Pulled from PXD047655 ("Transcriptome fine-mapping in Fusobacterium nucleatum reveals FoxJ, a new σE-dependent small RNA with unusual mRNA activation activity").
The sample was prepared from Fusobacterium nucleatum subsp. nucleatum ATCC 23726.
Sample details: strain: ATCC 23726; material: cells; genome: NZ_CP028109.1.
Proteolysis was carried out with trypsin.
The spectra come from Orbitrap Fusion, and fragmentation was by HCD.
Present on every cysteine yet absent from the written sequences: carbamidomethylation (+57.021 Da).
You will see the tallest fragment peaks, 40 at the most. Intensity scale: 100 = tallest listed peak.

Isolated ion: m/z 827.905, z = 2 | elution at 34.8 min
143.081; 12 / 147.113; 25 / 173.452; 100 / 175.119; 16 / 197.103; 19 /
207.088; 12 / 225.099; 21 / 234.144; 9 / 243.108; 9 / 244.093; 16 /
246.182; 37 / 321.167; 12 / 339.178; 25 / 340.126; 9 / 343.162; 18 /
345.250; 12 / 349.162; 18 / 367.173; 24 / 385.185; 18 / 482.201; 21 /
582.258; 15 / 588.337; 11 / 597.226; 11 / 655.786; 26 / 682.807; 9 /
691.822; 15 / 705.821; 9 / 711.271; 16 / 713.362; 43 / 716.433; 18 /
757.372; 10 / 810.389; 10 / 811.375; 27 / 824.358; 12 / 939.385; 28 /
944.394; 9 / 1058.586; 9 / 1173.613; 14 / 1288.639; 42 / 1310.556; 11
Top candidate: AASHN(+0.98)DNLDKNEVVK (0.99)
Modifications: deamidation on N5
Chemical formula: C68H111N21O27
Monoisotopic mass: 1653.7958 Da
Intensity explained: 62%
Backbone bonds with an ion: 11 of 14
From protein: ADP-L-glycero-D-manno-heptose-6-epimerase (hldD, Q8RIA5)
Species: Fusobacterium nucleatum
Stretches of unproven order: S3-H4, N11-E12
Fragment assignments: y1 at 147.113; y2 at 246.182; y3 at 345.250; y5 at 588.337; y6 at 716.433; y9 at 1058.586; y10 at 1173.613; y11 at 1288.639; b2 at 143.081; b4 at 367.173; b5 at 482.201; b6 at 597.226; b7 at 711.271; b8 at 824.358; b9 at 939.385; b12 at 1310.556; b12++ at 655.786; b4-H2O at 349.162; b11-H2O++ at 582.258; a4 at 339.178; int. SH-CO at 197.103; int. SH-H2O at 207.088; int. SH at 225.099; int. NE at 244.093; int. SHN(+0.98) at 340.126; int. DNL at 343.162